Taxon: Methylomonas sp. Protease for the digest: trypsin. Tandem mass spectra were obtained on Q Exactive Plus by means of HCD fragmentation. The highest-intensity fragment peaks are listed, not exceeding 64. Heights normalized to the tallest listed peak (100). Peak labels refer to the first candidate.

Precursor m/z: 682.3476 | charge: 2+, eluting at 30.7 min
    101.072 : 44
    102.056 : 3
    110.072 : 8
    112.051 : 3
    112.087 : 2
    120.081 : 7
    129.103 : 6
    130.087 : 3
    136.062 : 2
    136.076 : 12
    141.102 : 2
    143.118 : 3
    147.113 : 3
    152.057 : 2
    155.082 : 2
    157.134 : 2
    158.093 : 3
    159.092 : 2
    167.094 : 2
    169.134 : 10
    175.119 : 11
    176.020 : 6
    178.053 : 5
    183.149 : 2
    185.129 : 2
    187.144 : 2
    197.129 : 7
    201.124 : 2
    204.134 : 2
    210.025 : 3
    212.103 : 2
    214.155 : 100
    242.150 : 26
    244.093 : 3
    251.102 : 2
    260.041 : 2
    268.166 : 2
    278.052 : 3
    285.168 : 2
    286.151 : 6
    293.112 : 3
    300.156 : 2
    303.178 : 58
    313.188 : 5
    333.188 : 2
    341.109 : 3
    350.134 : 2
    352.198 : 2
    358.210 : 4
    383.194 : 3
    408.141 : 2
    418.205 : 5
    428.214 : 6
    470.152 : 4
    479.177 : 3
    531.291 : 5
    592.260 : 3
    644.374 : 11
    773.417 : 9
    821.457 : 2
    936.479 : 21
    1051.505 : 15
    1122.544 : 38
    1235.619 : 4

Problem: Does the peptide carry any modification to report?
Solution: Yes, this peptide carries carbamidomethylation on the N-terminus.

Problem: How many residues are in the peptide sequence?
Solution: A total of 11 residues.

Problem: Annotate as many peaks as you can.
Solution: 101.072 -> a1, 102.056 -> imm E, 112.087 -> imm R-NH3, 136.076 -> imm Y, 157.134 -> internal-LA-CO, 158.093 -> y1-NH3, 175.119 -> y1, 185.129 -> internal-LA, 214.155 -> a2, 242.150 -> b2, 244.093 -> internal-DQ, 285.168 -> y2-H2O, 286.151 -> y2-NH3, 293.112 -> internal-YE, 300.156 -> internal-LAD, 303.178 -> y2, 313.188 -> b3, 350.134 -> internal-ADY, 408.141 -> internal-DYE, 418.205 -> y3, 428.214 -> b4, 479.177 -> internal-ADYE, 531.291 -> y4, 644.374 -> y5, 773.417 -> y6, 936.479 -> y7, 1051.505 -> y8, 1122.544 -> y9, 1235.619 -> y10

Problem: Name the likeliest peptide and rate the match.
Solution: [Carbamidomethyl]-ALADYELLDQR
Match probability: 0.85

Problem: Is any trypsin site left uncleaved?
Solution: No.

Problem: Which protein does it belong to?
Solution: Carrier domain-containing protein (A1356_02525, A0AA91I3M2, Methylomonas koyamae), residues 1488 to 1498; the same sequence is also encoded elsewhere (other genes: 1).

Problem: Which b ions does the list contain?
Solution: b2, b3 and b4.

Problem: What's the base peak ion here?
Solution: Ion a2 is the peak at m/z 214.155: the first 2 residues (AL), charge 1+, minus CO.